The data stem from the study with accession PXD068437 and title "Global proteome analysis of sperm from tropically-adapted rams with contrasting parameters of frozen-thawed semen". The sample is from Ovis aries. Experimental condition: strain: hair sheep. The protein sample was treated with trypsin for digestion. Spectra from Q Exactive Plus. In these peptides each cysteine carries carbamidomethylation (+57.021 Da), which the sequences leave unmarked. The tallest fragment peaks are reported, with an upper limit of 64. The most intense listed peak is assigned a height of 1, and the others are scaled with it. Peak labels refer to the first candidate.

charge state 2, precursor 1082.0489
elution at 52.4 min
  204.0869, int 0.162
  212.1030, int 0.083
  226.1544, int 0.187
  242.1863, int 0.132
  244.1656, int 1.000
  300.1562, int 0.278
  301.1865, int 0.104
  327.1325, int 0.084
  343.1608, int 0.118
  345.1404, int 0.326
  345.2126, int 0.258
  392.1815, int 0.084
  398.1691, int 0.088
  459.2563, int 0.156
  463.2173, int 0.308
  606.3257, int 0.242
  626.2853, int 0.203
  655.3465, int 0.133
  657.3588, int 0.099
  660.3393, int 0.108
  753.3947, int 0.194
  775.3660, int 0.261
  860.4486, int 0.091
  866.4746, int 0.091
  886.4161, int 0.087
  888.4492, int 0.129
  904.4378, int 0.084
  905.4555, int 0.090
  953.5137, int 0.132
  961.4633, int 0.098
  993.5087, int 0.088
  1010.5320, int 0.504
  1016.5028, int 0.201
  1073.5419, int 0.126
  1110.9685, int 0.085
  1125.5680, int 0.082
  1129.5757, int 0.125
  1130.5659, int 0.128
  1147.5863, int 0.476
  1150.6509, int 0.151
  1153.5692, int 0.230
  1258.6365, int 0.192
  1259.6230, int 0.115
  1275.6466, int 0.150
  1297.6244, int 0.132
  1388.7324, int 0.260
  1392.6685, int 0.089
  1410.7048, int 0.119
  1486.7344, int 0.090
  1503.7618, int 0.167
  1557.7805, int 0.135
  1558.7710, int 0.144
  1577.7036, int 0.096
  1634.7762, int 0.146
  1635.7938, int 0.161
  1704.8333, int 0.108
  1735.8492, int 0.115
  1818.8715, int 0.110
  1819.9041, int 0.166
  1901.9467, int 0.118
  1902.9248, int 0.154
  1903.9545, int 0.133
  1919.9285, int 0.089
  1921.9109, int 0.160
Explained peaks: 244.17 [y2] | 345.21 [y3] | 459.26 [y4] | 606.33 [y5] | 753.39 [y6] | 866.47 [y7] | 953.51 [y8] | 1010.53 [y9] | 1147.59 [y10] | 1275.65 [y11] | 1388.73 [y12] | 1503.76 [y13] | 1735.85 [y15] | 1921.91 [y17] | 961.46 [y17++] | 242.19 [b2] | 660.34 [b6] | 775.37 [b7] | 888.45 [b8] | 1016.50 [b9] | 1153.57 [b10] | 1297.62 [b12] | 1410.70 [b13] | 1557.78 [b14] | 1704.83 [b15] | 1818.87 [b16] | 1919.93 [b17] | 226.15 [y2-H2O] | 993.51 [y9-NH3] | 1129.58 [y10-H2O] | 1130.57 [y10-NH3] | 1486.73 [y13-NH3] | 1902.92 [b17-NH3] | 1125.57 [a10] | 1073.54 [precursor-NH3++] | 1558.77 [b14 M+1]
Sequence: LKGETMDLQHGSLFFNTPK
P(correct): 0.99
Not ruled out: none in contention
PTMs: none
Formula: C97H151N25O29S
Calculated mass: 2162.0830 Da
Bond coverage: 14 of 18
Observed mass: 2162.083 Da
Order taken from the database: L1-K2, G3-E4, T5-M6, P18-K19